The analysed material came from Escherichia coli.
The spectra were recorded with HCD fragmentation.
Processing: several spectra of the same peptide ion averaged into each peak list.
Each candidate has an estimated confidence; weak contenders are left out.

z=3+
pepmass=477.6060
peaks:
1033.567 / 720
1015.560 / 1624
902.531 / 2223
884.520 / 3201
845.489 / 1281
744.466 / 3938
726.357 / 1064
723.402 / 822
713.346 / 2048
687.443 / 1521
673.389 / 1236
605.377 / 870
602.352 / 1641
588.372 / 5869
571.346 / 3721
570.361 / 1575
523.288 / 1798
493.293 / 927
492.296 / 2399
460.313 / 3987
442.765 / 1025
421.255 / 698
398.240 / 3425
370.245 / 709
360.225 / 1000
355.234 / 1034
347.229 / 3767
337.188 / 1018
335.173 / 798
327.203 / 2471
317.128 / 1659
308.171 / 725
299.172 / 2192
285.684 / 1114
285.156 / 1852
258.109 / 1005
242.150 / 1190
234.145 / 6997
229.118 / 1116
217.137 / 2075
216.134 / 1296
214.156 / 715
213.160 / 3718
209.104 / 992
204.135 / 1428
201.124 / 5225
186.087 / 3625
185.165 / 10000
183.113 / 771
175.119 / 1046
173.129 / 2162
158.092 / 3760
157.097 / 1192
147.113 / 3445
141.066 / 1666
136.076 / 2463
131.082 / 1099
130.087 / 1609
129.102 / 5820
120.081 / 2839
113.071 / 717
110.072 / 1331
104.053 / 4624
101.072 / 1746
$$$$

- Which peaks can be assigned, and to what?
  147.113 y(1), 234.145 y(2), 347.229 y(3), 460.313 y(4), 588.372 y(5), 687.443 y(6), 744.466 y(7), 902.531 y(9), 1033.567 y(10), 213.160 b(2), 327.203 b(3), 398.240 b(4), 129.102 y(1)-18, 130.087 y(1)-17, 216.134 y(2)-18, 570.361 y(5)-18, 571.346 y(5)-17, 285.684 y(5)-18(2+), 884.520 y(9)-18, 442.765 y(9)-18(2+), 1015.560 y(10)-18, 726.357 b(8)-18, 185.165 a(2), 370.245 a(4), 157.097 internal GV, 158.092 internal NA-28, 173.129 internal LS-28, 183.113 internal LS-18, 186.087 internal NA, 201.124 internal LS, 214.156 internal QL-28, 242.150 internal QL, 285.156 internal GVQ, 299.172 internal LNA, 317.128 internal NAM, 355.234 internal QLL, 101.072 Imm-Q, 104.053 Imm-M

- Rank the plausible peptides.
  {"VLNAMGTGVQLLSK": "almost certain"}

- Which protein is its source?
  Anaerobic glycerol-3-phosphate dehydrogenase subunit C (glpC, P0A996), residues 185 to 198.